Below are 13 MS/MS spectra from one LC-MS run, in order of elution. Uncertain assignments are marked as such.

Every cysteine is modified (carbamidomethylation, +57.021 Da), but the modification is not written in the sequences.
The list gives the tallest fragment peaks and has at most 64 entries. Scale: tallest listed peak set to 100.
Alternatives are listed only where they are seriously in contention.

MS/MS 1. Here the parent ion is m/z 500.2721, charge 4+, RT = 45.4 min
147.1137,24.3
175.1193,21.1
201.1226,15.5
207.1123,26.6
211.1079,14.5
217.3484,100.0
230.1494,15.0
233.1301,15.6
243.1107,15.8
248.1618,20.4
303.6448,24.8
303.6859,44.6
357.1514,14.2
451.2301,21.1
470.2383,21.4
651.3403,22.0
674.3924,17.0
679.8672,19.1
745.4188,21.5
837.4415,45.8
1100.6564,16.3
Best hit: NGANLAVEEINKAGGIDGKK (strong, 90%)
Elemental formula: C84H144N26O30; Precursor mass error: +2.6 ppm; Share of listed intensity explained: 28%; Bond coverage: 8 of 19; From protein: ABC transporter substrate-binding protein (IGS65_000420, A0AAX1K2I9); Organism: Streptococcus mutans; Observed mass: 1997.059 Da; Stretches of unproven order: N1-A3, A6-V7, I10-K12, G14-K19
What each peak is:
y1: 147.1137
b3: 243.1107
b4: 357.1514
b5: 470.2383
y7: 674.3924
y13²⁺: 679.8672
y8: 745.4188
y11: 1100.6564

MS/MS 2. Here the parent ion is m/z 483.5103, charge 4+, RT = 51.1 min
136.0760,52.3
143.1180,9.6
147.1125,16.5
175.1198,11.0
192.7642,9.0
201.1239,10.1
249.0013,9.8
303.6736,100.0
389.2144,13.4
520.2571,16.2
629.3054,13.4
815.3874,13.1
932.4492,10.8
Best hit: LKVNEAGIYKWHDMVK (weak, 60%)
Observed mass: 1930.012 Da
What each peak is:
imm Y: 136.0760
y1: 147.1125
y5: 629.3054
y6: 815.3874

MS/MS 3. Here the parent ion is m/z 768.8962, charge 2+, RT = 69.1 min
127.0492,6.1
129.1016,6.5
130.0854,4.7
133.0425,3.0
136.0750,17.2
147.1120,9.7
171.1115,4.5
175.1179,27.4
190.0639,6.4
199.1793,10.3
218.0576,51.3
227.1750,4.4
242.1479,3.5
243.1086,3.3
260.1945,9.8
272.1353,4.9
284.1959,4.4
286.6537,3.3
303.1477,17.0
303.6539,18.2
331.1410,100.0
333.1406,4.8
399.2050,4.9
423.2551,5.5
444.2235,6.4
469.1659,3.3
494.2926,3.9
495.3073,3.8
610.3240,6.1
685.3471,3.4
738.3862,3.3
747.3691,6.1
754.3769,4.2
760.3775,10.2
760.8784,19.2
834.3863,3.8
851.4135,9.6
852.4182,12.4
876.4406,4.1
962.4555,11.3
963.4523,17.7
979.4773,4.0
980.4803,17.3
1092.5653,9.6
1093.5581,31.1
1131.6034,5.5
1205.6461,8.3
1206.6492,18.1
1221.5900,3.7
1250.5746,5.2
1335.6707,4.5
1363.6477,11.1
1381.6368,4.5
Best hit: CGLLLQNQDAYLK isolated at M+1 (strong, 90%)
Elemental formula: C67H110N18O21S; Share of listed intensity explained: 66%; Bond coverage: 9 of 12; Observed mass: 1535.778 Da (M+1 peak); Stretches of unproven order: C1-G2, N7-D9
What each peak is:
y1-H2O: 129.1016
y1-NH3: 130.0854
a1: 133.0425
imm Y: 136.0750
y1: 147.1120
int(GL): 171.1115
a2: 190.0639
int(LL-CO): 199.1793
b2: 218.0576
int(LL): 227.1750
int(LQ): 242.1479
int(QN): 243.1086
y2: 260.1945
int(GLL): 284.1959
a3: 303.1477
b3: 331.1410
y3: 423.2551
b4: 444.2235
y4: 494.2926
y7-NH3: 834.3863
y7: 851.4135
y7 M+1: 852.4182
y8-NH3: 962.4555
y8-NH3 M+1: 963.4523
y8: 979.4773
y8 M+1: 980.4803
y9: 1092.5653
y10: 1205.6461
y10 M+1: 1206.6492

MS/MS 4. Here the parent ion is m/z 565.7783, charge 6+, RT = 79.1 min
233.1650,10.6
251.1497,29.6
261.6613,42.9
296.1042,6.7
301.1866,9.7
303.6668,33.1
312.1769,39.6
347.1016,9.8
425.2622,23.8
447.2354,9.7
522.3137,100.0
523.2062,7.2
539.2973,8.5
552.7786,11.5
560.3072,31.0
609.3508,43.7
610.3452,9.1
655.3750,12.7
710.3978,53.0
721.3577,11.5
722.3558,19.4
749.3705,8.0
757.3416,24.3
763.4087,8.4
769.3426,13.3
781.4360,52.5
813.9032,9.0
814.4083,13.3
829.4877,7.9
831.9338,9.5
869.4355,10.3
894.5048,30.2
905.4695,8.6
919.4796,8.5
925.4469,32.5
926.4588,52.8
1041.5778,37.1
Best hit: SDIDACYEALKDAKFPQCHVFIATSPIHR (strong, 90%)
Elemental formula: C150H229N41O45S2; Precursor mass error: -2.1 ppm; Share of listed intensity explained: 60%; Bond coverage: 10 of 28; From protein: 2-isopropylmalate synthase (leuA, A0AAX1K392); Organism: Streptococcus mutans; Observed mass: 3388.626 Da; Stretches of unproven order: S1-K14, P16-V20, H28-R29
What each peak is:
int(IH): 251.1497
y4²⁺: 261.6613
y2: 312.1769
int(DAC): 347.1016
y3: 425.2622
y4: 522.3137
int(PQCH): 523.2062
y5: 609.3508
y6: 710.3978
y7-H2O: 763.4087
int(PQCHVF): 769.3426
y7: 781.4360
y14²⁺: 831.9338
y8: 894.5048
y15²⁺: 905.4695
y9: 1041.5778

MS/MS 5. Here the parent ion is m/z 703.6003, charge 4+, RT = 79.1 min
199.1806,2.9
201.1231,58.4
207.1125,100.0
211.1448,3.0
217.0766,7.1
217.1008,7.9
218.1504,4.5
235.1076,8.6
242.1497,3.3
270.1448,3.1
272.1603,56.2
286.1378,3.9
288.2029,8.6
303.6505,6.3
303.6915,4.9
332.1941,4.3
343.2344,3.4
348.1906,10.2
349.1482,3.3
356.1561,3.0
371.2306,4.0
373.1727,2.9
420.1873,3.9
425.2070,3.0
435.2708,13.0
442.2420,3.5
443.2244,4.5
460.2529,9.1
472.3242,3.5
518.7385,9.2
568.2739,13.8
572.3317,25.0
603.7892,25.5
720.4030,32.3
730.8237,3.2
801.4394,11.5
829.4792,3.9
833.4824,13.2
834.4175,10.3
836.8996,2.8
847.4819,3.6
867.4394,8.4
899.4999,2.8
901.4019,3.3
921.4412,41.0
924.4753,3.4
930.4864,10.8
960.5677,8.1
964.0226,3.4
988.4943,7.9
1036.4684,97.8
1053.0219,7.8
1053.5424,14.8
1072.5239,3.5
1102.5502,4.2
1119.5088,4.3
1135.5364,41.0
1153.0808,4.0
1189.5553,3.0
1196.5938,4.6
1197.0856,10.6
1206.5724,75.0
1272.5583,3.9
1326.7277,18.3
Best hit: SFNASTVEELGKRDDDDVIFIQNAK (very strong, 99%)
Elemental formula: C121H191N33O44; Precursor mass error: -0.1 ppm; Share of listed intensity explained: 39%; Bond coverage: 14 of 24; From protein: DNA topoisomerase 4 subunit A (parC, A0AAX1K3Q6); Organism: Streptococcus mutans; Observed mass: 2810.372 Da; Stretches of unproven order: S1-F2, E9-L10, K12-V18, F20-I21, A24-K25
What each peak is:
y2-NH3: 201.1231
a2: 207.1125
b2-H2O: 217.1008
y2: 218.1504
b2: 235.1076
y3: 332.1941
b3: 349.1482
b4: 420.1873
y4-H2O: 442.2420
y4-NH3: 443.2244
y4: 460.2529
y6: 720.4030
y7: 833.4824
y15²⁺: 867.4394
y17²⁺: 988.4943
y18²⁺: 1053.0219
y19²⁺: 1102.5502
b11: 1135.5364
y20²⁺: 1153.0808
y21²⁺: 1196.5938
y21²⁺ M+1: 1197.0856

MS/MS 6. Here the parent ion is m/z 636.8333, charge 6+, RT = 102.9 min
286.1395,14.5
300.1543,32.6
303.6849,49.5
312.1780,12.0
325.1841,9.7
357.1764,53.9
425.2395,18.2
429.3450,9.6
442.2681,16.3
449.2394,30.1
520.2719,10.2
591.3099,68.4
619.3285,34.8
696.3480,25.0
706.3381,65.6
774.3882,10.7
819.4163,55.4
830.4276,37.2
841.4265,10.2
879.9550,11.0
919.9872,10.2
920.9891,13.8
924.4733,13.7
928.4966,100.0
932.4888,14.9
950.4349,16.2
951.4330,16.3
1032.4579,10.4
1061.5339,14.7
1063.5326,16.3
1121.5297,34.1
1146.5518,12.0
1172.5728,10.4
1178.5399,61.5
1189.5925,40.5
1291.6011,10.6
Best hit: DLGYYHSTLAGLTVGIADIPVIDNKQEIIDAAHHR (strong, 90%)
Elemental formula: C170H267N47O53; Precursor mass error: -2.1 ppm; Share of listed intensity explained: 78%; Bond coverage: 16 of 34; From protein: DNA-directed RNA polymerase subunit beta' (rpoC, Q8DS47); Organism: Streptococcus mutans; Observed mass: 3814.956 Da; Stretches of unproven order: D1-G3, Y4-A10, L12-D18, I22-K25, H34-R35
What each peak is:
b3: 286.1395
int(IAD): 300.1543
y2: 312.1780
int(GIAD): 357.1764
int(DIPV): 425.2395
y3: 449.2394
y4: 520.2719
y5: 591.3099
y16³⁺: 619.3285
y6: 706.3381
y7: 819.4163
y14²⁺: 830.4276
y15²⁺: 879.9550
y16-NH3²⁺: 919.9872
b18²⁺: 924.4733
y16²⁺: 928.4966
y8: 932.4888
b9-H2O: 1032.4579
y9: 1061.5339
b10: 1121.5297
y10-NH3: 1172.5728
b11: 1178.5399
y10: 1189.5925

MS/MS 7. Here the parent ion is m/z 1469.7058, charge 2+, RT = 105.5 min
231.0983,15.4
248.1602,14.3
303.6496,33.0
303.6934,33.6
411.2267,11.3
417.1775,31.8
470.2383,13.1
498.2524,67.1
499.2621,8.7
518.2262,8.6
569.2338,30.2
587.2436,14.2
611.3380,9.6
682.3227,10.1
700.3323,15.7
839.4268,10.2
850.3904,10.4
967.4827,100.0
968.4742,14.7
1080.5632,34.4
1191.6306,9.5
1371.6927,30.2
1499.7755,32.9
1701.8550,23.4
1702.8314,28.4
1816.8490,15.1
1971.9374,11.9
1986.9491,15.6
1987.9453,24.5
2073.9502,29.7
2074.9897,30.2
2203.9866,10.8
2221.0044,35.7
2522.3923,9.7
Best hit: TEWTSIFSGLDSDKYQIGANNISYTK (very strong, 99%)
Elemental formula: C131H196N32O45; Precursor mass error: -2.1 ppm; Share of listed intensity explained: 61%; Bond coverage: 15 of 25; Observed mass: 2937.397 Da; Stretches of unproven order: T1-E2, S5-S8, G9-L10, S12-D13, Y15-Q16, G18-A19, T25-K26
What each peak is:
b2: 231.0983
y2: 248.1602
y3: 411.2267
b3: 417.1775
y4: 498.2524
b4: 518.2262
b5-H2O: 587.2436
y5: 611.3380
b6-H2O: 700.3323
y7: 839.4268
y9: 967.4827
y10: 1080.5632
y12: 1371.6927
y13: 1499.7755
y15: 1701.8550
y16: 1816.8490
b17: 1971.9374
y18: 1986.9491
y18 M+1: 1987.9453

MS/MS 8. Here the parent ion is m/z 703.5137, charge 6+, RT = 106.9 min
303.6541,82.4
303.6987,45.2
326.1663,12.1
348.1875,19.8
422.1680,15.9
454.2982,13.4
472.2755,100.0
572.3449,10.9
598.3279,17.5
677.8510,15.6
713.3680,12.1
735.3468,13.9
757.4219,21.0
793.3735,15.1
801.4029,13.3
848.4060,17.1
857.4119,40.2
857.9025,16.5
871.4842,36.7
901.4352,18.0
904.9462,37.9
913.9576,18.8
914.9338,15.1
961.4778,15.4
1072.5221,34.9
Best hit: GAFTQHIEESLRQESLIQSFNAQDQFIHTFDHLNSK (weak, 60%)
Observed mass: 4215.039 Da
What each peak is:
y3: 348.1875
y5: 598.3279
y6: 713.3680
y13²⁺: 801.4029
b15-H2O²⁺: 848.4060
b15²⁺: 857.4119
b16-H2O²⁺: 904.9462
b16²⁺: 913.9576
y8: 961.4778

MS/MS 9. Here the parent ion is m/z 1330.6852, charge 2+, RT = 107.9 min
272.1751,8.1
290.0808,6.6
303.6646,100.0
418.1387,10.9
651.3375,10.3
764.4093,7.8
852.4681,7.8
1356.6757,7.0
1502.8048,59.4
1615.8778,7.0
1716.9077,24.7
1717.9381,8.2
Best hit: WICEQAGVTLPEGKDVLLFELDK (weak, 60%)
Observed mass: 2659.356 Da
What each peak is:
a2: 272.1751
y5: 651.3375
y6: 764.4093
y13: 1502.8048
y14: 1615.8778
y15: 1716.9077

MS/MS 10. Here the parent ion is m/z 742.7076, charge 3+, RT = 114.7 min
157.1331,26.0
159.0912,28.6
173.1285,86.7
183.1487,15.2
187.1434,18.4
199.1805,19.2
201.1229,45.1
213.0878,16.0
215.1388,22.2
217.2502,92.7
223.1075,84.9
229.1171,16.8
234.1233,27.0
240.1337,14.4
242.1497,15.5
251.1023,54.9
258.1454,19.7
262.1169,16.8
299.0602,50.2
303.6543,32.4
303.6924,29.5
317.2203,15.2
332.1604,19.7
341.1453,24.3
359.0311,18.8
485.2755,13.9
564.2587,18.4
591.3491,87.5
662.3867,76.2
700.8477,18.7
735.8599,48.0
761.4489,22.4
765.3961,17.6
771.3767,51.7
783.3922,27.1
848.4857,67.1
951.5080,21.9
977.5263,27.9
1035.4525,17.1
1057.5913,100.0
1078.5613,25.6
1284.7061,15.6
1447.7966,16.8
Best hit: SYLEALDDGALTESVAPSFIK (strong, 90%)
Elemental formula: C100H156N22O35; Precursor mass error: -4.2 ppm; Share of listed intensity explained: 37%; Bond coverage: 9 of 20; Observed mass: 2225.101 Da; Stretches of unproven order: S1-Y2, L3-A5, L6-A10, P17-K21
What each peak is:
a2: 223.1075
int(SVA-H2O): 240.1337
int(GAL): 242.1497
b2: 251.1023
int(SVA): 258.1454
int(PSF): 332.1604
b5: 564.2587
y5: 591.3491
y6: 662.3867
y7: 761.4489
y8: 848.4857
y9: 977.5263
b10: 1035.4525
y10: 1078.5613

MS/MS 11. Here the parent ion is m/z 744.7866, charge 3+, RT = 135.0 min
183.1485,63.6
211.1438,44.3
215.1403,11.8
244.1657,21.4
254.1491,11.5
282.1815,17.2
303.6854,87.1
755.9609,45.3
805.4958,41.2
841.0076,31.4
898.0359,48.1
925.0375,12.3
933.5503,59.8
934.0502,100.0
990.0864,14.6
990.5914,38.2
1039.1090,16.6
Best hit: GVPLANAVANILNVPFVIVRR (strong, 90%)
Elemental formula: C103H174N30O25; Precursor mass error: +5.1 ppm; Share of listed intensity explained: 57%; Bond coverage: 6 of 20; From protein: Pur operon repressor (purR, A0AAX1K0C5); Organism: Streptococcus mutans; Observed mass: 2231.338 Da; Stretches of unproven order: G1-P3, A9-R21
What each peak is:
b3: 254.1491
int(PLA): 282.1815
y13²⁺: 755.9609
y14²⁺: 805.4958
y15²⁺: 841.0076
y16²⁺: 898.0359
y17-NH3²⁺: 925.0375
y17²⁺: 933.5503
y17²⁺ M+1: 934.0502
y18²⁺: 990.0864

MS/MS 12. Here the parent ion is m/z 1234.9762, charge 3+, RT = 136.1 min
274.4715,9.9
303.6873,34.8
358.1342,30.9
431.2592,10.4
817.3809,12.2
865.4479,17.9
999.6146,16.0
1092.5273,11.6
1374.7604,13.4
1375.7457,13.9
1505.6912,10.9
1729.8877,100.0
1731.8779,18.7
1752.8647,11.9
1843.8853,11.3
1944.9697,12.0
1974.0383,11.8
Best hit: IMITTVGKILFNDIMPADLPYLQEPNNANLTDK (weak, 60%)
Observed mass: 3701.907 Da
What each peak is:
y15²⁺: 865.4479
y15: 1729.8877
b18: 1974.0383

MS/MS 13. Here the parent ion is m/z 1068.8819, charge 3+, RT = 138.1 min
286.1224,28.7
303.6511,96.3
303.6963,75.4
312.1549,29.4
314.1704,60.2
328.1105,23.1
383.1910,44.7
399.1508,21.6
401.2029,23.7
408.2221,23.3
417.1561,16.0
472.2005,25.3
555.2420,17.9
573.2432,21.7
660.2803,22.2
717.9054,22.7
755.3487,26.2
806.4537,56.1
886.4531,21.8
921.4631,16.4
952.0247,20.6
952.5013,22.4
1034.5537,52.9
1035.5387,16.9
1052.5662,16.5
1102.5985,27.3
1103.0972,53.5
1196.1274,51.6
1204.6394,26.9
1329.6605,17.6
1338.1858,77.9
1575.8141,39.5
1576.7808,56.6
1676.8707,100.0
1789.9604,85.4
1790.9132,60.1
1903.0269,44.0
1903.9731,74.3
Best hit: IAESEPGMWTSILLTNQEAVLDRIENFK (strong, 90%)
Elemental formula: C142H226N36O46S; Precursor mass error: +2.1 ppm; Share of listed intensity explained: 55%; Bond coverage: 12 of 27; From protein: Prephenate dehydrogenase (IGS65_004185, A0AAX1K4V0); Organism: Streptococcus mutans; Observed mass: 3203.624 Da; Stretches of unproven order: I1-E3, P6-W9, T10-I12, N16-V20, R23-E25, N26-K28
What each peak is:
int(PGM): 286.1224
b3: 314.1704
b4-H2O: 383.1910
b4: 401.2029
y3: 408.2221
int(PGMW): 472.2005
int(PGMWTS): 660.2803
y6: 806.4537
y15-H2O²⁺: 886.4531
y7: 921.4631
y16²⁺: 952.0247
y8: 1034.5537
y19²⁺: 1102.5985
y19²⁺ M+1: 1103.0972
y23-NH3²⁺: 1329.6605
y23²⁺: 1338.1858
y13: 1575.8141
y14: 1676.8707
y15: 1789.9604
y16: 1903.0269

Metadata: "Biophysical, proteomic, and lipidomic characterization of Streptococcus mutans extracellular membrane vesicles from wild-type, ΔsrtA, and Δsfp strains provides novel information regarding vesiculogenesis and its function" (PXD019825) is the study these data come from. Species of origin: Streptococcus mutans serotype C. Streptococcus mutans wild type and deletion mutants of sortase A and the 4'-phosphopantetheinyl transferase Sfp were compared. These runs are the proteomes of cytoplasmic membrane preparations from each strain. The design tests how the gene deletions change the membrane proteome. Conditions of this sample: material: cytoplasmic membrane; medium: Terleckyj defined medium; genotype: wild type. Proteins were proteolysed with trypsin. MS used: Q Exactive HF.